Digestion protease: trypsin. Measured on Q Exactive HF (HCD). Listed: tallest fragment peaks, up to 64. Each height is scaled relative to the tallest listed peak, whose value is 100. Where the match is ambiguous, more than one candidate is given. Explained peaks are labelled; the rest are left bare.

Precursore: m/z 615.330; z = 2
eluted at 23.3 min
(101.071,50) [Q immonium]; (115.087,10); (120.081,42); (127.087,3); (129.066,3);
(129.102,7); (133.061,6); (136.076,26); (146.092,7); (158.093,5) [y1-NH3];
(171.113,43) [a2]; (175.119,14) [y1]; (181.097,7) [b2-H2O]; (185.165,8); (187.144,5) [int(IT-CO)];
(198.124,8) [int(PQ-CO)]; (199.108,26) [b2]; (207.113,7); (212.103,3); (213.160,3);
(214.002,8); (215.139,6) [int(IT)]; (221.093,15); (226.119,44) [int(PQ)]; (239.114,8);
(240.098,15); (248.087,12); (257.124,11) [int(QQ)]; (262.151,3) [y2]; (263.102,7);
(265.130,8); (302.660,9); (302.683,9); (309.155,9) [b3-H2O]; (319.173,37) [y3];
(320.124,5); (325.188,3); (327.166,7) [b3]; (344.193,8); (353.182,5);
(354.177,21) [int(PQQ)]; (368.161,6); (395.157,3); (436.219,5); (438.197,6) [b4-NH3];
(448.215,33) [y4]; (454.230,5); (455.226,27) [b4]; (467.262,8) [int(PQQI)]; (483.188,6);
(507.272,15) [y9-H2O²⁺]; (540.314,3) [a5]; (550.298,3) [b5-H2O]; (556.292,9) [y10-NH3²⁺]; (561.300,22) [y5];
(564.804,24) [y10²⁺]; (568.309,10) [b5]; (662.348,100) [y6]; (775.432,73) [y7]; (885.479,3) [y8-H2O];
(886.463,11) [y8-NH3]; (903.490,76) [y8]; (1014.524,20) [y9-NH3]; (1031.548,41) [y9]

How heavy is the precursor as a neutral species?
1228.645 Da, obtained as 2 × (m/z − 1.00728).

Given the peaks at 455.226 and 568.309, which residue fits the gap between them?
Difference 113.083, in line with leucine or isoleucine (L/I) (residue mass 113.084).

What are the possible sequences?
TPQQITIEGSR
Est. probability: 0.99